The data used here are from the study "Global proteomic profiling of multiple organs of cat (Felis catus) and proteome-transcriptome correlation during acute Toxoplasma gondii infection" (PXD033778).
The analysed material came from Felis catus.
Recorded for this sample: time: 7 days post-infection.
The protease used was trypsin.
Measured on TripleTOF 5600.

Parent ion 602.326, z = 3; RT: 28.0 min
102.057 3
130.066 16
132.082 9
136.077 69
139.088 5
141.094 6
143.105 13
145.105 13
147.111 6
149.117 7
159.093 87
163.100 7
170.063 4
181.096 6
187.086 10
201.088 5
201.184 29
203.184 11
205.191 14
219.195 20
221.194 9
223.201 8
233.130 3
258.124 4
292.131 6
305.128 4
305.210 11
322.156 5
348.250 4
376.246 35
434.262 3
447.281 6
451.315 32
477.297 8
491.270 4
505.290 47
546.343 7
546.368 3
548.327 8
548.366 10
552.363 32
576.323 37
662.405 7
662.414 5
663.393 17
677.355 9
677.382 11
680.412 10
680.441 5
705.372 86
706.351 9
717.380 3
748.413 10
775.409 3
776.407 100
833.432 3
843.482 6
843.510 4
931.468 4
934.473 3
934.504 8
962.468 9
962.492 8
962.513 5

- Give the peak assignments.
  451.315 (y1 +K(itraq8)), 552.363 (y2 +T), 680.412 (y3 +Q), 843.482 (y4 +Y), 376.246 (b1 +(itraq8)-A), 505.290 (b2 +E), 576.323 (b3 +A), 705.372 (b4 +E), 776.407 (b5 +A), 962.492 (b6 +W), 662.414 (y3-18), 663.393 (y3-17), 706.351 (y9-18^2), 348.250 (a1), 477.297 (a2), 548.327 (a3), 748.413 (a5), 201.088 (int EA), 258.124 (int AW), 136.077 (Y immonium), 159.093 (W immonium), 305.210 (intact tag)

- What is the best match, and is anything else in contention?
  (itraq8)-AEAEAWYQTK(itraq8)
Posterior probability: 0.99
Could also be: none in contention

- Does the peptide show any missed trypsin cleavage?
  No, none.

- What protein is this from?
  IF rod domain-containing protein (KRT79, A0ABI8ALN1), residues 331 to 340; number of other genes with the same peptide: 1.

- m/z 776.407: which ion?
  The annotation at m/z 776.407 is b5, which stands for the first 5 residues (AEAEA), charge 1+.